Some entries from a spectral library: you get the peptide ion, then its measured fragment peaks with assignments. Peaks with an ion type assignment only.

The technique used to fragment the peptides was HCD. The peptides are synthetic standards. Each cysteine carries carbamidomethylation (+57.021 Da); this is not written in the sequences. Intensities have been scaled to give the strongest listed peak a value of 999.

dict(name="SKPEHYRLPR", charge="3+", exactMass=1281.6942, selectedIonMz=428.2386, peaks=[(110.071,154,"H immonium"),(112.087,36,"R-17 immonium"),(175.119,109,"y1"),(198.124,28,"b2-18"),(199.108,104,"b2-17"),(216.134,48,"b2"),(227.103,36,"PE internal"),(249.098,36,"EH-18 internal"),(255.145,45,"y2-17"),(267.109,32,"EH internal"),(272.172,73,"y2"),(273.134,24,"HY-28 internal"),(301.129,21,"HY internal"),(352.713,24,"y5^2+"),(364.162,46,"PEH internal"),(385.256,54,"y3"),(412.730,195,"y6-17^2+"),(421.243,277,"y6^2+"),(476.757,22,"y7-18^2+"),(477.256,42,"y7-17^2+"),(485.765,118,"y7^2+"),(524.331,58,"y4-17"),(525.779,143,"y8-17^2+"),(534.291,999,"y8^2+"),(683.325,41,"PEHYR internal"),(687.394,168,"y5-17"),(824.452,78,"y6-17"),(953.498,36,"y7-17")])
Match probability: 0.98

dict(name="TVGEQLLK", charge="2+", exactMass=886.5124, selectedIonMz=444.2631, peaks=[(129.102,60,"y1-18"),(130.086,15,"y1-17"),(147.113,39,"y1"),(157.097,14,"VG internal"),(173.129,999,"a2"),(187.071,31,"GE internal"),(201.123,109,"b2"),(242.151,16,"QL internal"),(258.109,10,"EQ internal"),(260.197,66,"y2"),(315.130,247,"GEQ internal"),(355.233,10,"QLL internal"),(373.281,52,"y3"),(428.214,163,"GEQL internal"),(483.328,12,"y4-18"),(484.315,25,"y4-17"),(501.340,42,"y4"),(630.381,21,"y5"),(670.384,10,"y6-17"),(687.404,605,"y6"),(786.472,41,"y7")])
Match probability: 0.99

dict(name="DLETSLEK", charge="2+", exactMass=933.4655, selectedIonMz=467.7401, peaks=[(129.102,12,"y1-18"),(130.086,11,"y1-17"),(147.113,35,"y1"),(201.123,999,"a2"),(211.108,11,"b2-18"),(229.118,250,"b2"),(243.134,18,"LE internal"),(258.145,27,"y2-18"),(276.155,55,"y2"),(340.150,10,"b3-18"),(358.161,31,"b3"),(389.240,27,"y3"),(401.223,15,"y7-18^2+"),(410.227,20,"y7^2+"),(431.214,20,"LETS internal"),(458.733,14,"precursor-18^2+"),(476.272,75,"y4"),(559.308,12,"y5-18"),(577.320,320,"y5"),(688.352,158,"y6-18"),(706.362,765,"y6")])
Match probability: 0.99

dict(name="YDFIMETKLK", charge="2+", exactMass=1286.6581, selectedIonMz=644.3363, peaks=[(120.081,766,"F immonium"),(129.102,999,"y1-18"),(130.086,239,"y1-17"),(136.076,759,"Y immonium"),(147.113,283,"y1"),(212.139,59,"TK-18 internal"),(230.150,208,"TK internal"),(233.165,195,"FI-28 internal"),(235.106,95,"DF-28 internal"),(245.131,51,"IM internal"),(251.103,196,"a2"),(260.196,137,"y2"),(261.159,87,"FI internal"),(263.103,53,"DF internal"),(279.098,382,"b2"),(388.294,80,"y3"),(426.167,130,"b3"),(489.338,120,"y4"),(618.380,121,"y5"),(749.422,370,"y6"),(862.500,74,"y7"),(1009.564,68,"y8"),(1124.599,63,"y9")])
Match probability: 0.99

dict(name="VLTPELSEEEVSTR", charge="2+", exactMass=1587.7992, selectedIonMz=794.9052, peaks=[(185.164,84,"a2"),(199.107,19,"TP internal"),(213.159,183,"b2"),(215.138,19,"LT internal"),(227.102,38,"PE internal"),(314.207,141,"b3"),(328.149,13,"TPE internal"),(340.186,31,"PEL internal"),(363.198,41,"y3"),(441.233,11,"LTPE internal"),(462.266,24,"y4"),(540.301,11,"b5"),(591.307,18,"y5"),(629.300,35,"y11-18^2+"),(635.375,15,"b6-18"),(638.305,999,"y11^2+"),(653.385,18,"b6"),(679.824,144,"y12-18^2+"),(688.829,526,"y12^2+"),(720.350,35,"y6"),(736.366,22,"y13-18^2+"),(785.900,283,"precursor-18^2+"),(849.393,42,"y7"),(936.424,171,"y8"),(1049.509,95,"y9"),(1178.550,39,"y10"),(1275.603,435,"y11"),(1376.650,99,"y12")])
Match probability: 0.99

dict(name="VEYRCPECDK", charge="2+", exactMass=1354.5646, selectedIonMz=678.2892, peaks=[(129.102,97,"y1-18"),(130.087,60,"y1-17"),(147.113,175,"y1"),(201.123,100,"a2"),(229.118,151,"b2"),(244.130,29,"y2-18"),(262.140,149,"y2"),(404.159,31,"y3-18"),(422.170,251,"y3"),(482.702,31,"y7^2+"),(548.283,95,"b4"),(555.720,32,"y8-17^2+"),(564.234,999,"y8^2+"),(605.235,37,"b9^2+"),(619.744,28,"y9-18^2+"),(628.756,122,"y9^2+"),(648.262,114,"y5"),(669.284,193,"precursor-18^2+"),(669.781,232,"precursor-17^2+"),(708.311,115,"b5"),(808.298,86,"y6"),(906.415,31,"a7"),(934.410,244,"b7"),(964.394,28,"y7"),(1094.436,109,"b8"),(1110.436,57,"y8-17"),(1127.464,97,"y8"),(1209.466,241,"b9"),(1256.496,29,"y9")])
Match probability: 0.99